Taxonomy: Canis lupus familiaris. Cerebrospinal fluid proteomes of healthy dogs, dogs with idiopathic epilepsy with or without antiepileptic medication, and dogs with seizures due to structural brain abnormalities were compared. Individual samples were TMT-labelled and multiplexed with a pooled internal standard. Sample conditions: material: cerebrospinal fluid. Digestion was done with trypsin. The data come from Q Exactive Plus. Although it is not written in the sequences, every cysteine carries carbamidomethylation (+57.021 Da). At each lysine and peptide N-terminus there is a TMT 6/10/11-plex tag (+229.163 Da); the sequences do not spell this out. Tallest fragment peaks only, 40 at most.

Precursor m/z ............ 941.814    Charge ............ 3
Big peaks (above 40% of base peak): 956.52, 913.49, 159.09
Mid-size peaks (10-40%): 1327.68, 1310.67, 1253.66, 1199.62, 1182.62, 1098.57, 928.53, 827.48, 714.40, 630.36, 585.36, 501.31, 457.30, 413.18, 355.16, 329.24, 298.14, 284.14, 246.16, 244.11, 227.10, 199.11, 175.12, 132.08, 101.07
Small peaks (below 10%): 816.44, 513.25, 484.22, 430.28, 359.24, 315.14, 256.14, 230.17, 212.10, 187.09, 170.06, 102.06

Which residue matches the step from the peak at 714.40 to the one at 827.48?
The gap amounts to 113.08; the matching residue is leucine or isoleucine (L/I) at residue mass 113.08.

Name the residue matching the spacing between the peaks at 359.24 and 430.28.
Spacing 71.04 -> alanine (A), residue mass 71.04.

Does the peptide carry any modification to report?
None to report.

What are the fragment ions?
* 101.07 = Q immonium
* 102.06 = E immonium
* 159.09 = W immonium
* 175.12 = y_1
* 199.11 = int. EP-CO
* 227.10 = int. EP
* 230.17 = cleaved tag
* 244.11 = int. GW
* 246.16 = y_2
* 256.14 = int. PW-CO
* 284.14 = int. PW
* 315.14 = int. WQ
* 329.24 = b_1
* 355.16 = int. PEAG
* 359.24 = y_3
* 413.18 = int. PWE
* 430.28 = y_4
* 457.30 = b_2
* 484.22 = int. PWEA
* 501.31 = y_5
* 585.36 = b_3
* 630.36 = y_6
* 714.40 = b_4
* 816.44 = y_7
* 827.48 = b_5
* 913.49 = y_8
* 928.53 = a_6
* 956.52 = b_6
* 1098.57 = y_10
* 1182.62 = b_8
* 1199.62 = y_11
* 1253.66 = b_9
* 1310.67 = b_10
* 1327.68 = y_12

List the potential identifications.
1) VQQELEPEAGWQTGQPWEAALAR - 99%